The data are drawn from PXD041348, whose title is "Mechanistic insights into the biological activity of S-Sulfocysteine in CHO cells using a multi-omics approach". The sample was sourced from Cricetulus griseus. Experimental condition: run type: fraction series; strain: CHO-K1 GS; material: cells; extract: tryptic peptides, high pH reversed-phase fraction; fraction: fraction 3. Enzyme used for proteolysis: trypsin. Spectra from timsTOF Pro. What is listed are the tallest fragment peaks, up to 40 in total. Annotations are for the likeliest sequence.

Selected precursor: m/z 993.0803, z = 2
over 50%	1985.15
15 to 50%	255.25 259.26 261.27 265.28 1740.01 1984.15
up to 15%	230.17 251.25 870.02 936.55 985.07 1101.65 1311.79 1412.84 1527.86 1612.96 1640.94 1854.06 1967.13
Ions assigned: 1985.15: prec+; 1740.01: b11+; 1854.06: b12+; 1640.94: b10+; 1527.86: b9+; 1412.84: b8+; 1101.65: b5+; 1311.79: b7+; 1612.96: a10+
Best match: (tmtpro)-GYSGK(tmtpro)PITDIVNI
Certainty: 0.99
Calculated monoisotopic mass: 1984.1490 Da | Intensity explained: 56% | Observed mass: 1984.146 Da | Peptide ends: one end was not made by the enzyme | Residues the ladder does not order: G1-K5, P6-I7